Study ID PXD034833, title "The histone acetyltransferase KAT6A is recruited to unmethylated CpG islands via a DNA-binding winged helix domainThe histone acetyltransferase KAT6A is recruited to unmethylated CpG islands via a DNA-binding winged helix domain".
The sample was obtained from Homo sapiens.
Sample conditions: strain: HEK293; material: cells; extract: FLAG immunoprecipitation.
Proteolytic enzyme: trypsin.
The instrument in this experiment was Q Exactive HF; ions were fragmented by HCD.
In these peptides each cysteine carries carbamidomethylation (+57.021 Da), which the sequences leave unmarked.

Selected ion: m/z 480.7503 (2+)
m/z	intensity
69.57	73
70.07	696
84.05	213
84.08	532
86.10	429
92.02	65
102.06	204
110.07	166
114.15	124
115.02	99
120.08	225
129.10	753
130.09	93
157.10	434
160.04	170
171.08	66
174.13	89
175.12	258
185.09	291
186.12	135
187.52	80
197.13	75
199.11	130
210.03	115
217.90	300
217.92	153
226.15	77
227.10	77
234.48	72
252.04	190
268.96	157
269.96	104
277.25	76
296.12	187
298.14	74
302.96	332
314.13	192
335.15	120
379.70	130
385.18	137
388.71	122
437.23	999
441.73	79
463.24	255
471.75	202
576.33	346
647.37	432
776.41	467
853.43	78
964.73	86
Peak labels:
y1	175.12
y2	335.15
y3	463.24
y4	576.33
y5	647.37
y6	776.41
y6(2+)	388.71
y7(2+)	437.23
b2	185.09
b3	314.13
b4	385.18
y6-H2O(2+)	379.70
b3-H2O	296.12
a2	157.10
precursor-H2O(2+)	471.75
int(PE-CO)	199.11
int(PE)	227.10
immonium P	70.07
immonium E-H2O	84.05
immonium K-NH3	84.08
immonium L/I	86.10
immonium E	102.06
Suggested sequence: SPEALKCR
Confidence in the match: 0.99
Mods: only the fixed ones
Molecular formula: C39H69N13O13S
Theoretical neutral mass: 959.4859 Da
Mass error: +0.2 ppm
Explained intensity: 63%
Bonds covered: 7 of 7
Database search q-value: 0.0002
Protein: Histone acetyltransferase KAT6A (KAT6A, Q92794)
Protein positions: 954-961
Measured neutral mass: 959.486 Da